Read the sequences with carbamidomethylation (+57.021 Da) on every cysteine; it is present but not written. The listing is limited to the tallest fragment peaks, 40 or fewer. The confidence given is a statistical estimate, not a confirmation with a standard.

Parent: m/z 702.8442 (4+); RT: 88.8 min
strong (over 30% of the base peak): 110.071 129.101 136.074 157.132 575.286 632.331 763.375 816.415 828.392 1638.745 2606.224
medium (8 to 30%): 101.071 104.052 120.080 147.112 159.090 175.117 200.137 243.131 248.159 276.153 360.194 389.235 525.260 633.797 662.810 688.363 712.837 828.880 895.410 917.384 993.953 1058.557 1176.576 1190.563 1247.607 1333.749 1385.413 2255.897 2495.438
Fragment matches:
* 147.112 = y1
* 276.153 = y2
* 389.235 = y3
* 632.331 = y5
* 763.375 = y6
* 525.260 = b9^2
* 828.392 = b15^2
* 129.101 = y1-H2O
* 895.410 = b8-NH3
* 633.797 = b11-NH3^2
* 712.837 = b13-NH3^2
* 1638.745 = b15-NH3
* 101.071 = a1
* 243.131 = internal LE
* 104.052 = imm(M)
* 110.071 = imm(H)
* 120.080 = imm(F)
* 136.074 = imm(Y)
* 159.090 = imm(W)
Potential peptides: {"QEAHFSLVHYAGTVDYNIMGWLEK": "fairly high"}
PTMs: none
Monoisotopic mass: 2807.3377 Da
Mass error: +3.5 ppm
Intensity explained: 57%
Bonds covered: 7 of 23
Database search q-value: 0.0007
From protein: Myosin-6 (Myh6, Q02566)
Residues: 574-597

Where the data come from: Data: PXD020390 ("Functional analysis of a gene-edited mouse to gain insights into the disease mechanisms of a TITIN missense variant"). The sample was sourced from Mus musculus. Experimental condition: material: heart. The protein sample was treated with trypsin for digestion. Mass spectrometer used: Q Exactive.